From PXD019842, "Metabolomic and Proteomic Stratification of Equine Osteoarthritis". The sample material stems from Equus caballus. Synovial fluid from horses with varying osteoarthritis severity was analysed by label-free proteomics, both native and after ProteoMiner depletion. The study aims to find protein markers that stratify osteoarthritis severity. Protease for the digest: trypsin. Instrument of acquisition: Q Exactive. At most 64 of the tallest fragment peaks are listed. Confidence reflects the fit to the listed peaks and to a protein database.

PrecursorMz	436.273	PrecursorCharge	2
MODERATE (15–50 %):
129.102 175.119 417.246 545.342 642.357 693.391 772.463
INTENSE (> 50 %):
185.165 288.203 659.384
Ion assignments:
* 175.119 = y_1
* 288.203 = y_2
* 417.246 = y_3
* 545.342 = y_4
* 659.384 = y_5
* 772.463 = y_6
* 642.357 = y_5-NH3
* 185.165 = a_2
Likeliest peptide: VINKELR
ID confidence: 99%
Mods: none
Bonds covered: 6 of 6